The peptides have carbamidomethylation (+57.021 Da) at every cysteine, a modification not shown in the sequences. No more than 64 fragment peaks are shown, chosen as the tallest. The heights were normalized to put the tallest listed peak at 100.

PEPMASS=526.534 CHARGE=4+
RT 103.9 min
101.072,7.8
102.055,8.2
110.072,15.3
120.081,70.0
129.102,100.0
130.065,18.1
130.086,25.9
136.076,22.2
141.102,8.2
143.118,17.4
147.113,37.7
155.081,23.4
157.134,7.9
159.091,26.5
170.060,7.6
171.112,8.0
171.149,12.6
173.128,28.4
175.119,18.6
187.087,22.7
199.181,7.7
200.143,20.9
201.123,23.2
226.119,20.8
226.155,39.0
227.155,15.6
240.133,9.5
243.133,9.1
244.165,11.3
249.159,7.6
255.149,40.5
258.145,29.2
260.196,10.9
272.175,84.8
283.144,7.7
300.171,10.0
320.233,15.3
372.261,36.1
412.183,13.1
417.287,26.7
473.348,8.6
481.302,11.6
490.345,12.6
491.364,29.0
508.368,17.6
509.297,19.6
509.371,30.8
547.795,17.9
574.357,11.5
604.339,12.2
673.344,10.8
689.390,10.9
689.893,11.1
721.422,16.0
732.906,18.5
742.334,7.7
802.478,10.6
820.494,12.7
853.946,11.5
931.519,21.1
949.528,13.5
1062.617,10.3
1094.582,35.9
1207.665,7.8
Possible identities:
* WIPGAADDSKLEVFTTPKK (very strong, 99%)
Modifications: none
Molecular formula: C97H151N23O29
Monoisotopic mass: 2102.1048 Da
Backbone bonds with an ion: 9 of 18
Protein's organism: Homo sapiens
Observed mass: 2102.107 Da
Order taken from the database: W1-I2, G4-K10, P17-K18
Labelled peaks:
ion	m/z
E immonium	102.055
F immonium	120.081
y1-18	129.102
y1-17	130.086
y1	147.113
W immonium	159.091
internal PGA	226.119
a2	272.175
b2	300.171
y3	372.261
internal PGAAD	412.183
y5	574.357
y6	721.422
y7-18	802.478
y7	820.494
y16^2	853.946
y8-18	931.519
y8	949.528
y9	1062.617

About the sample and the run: The sample was taken from Homo sapiens. Sample conditions: material: peripheral blood mononuclear cells; treatment: untreated control; extract: nuclear proteins; method: Q Exactive LC-MS/MS. enzyme=trypsin. These are HCD spectra.